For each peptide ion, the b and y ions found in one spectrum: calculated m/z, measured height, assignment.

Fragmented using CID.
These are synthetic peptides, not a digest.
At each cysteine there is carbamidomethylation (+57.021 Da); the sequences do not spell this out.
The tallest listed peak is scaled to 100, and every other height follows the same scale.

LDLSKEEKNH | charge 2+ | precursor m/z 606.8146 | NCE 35
229.118(3.1) "b2",270.120(7.2) "y2",342.202(4.1) "b3",392.701(5.2) "y6++",398.215(5.2) "y3",
429.234(5.2) "b4",436.217(9.3) "y7++",472.258(3.1) "b8++",492.759(100.0) "y8++",527.257(11.3) "y4",
529.280(10.3) "b9++",550.273(17.5) "y9++",557.329(11.3) "b5",656.300(17.5) "y5",686.372(10.3) "b6",
784.395(14.4) "y6",815.415(15.5) "b7",871.427(14.4) "y7",943.509(11.3) "b8",984.511(3.1) "y8",
1057.552(18.6) "b9"

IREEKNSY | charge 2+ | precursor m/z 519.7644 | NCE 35
182.081(19.0) "y1",269.113(14.0) "y2",270.192(7.0) "b2",320.650(4.0) "y5++",328.690(10.0) "b5++",
383.156(4.0) "y3",385.172(2.0) "y6++",385.711(21.0) "b6++",399.235(9.0) "b3",429.227(45.0) "b7++",
463.222(4.0) "y7++",511.251(100.0) "y4",528.278(20.0) "b4",640.294(5.0) "y5",656.373(44.0) "b5",
769.336(3.0) "y6",770.416(16.0) "b6",857.448(8.0) "b7"

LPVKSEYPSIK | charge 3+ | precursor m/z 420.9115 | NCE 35
211.144(1.0) "b2",222.644(1.0) "y4++",409.226(4.0) "b7++",444.282(5.0) "y4",476.261(2.0) "y8++",
525.795(20.0) "y9++",574.322(100.0) "y10++",607.345(1.0) "y5",823.420(2.0) "y7"

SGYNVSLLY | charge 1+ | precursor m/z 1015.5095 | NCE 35
422.167(3.0) "b4",521.235(14.0) "b5",594.350(2.0) "y5",608.267(5.0) "b6",708.393(1.0) "y6",
721.352(43.0) "b7",834.436(100.0) "b8"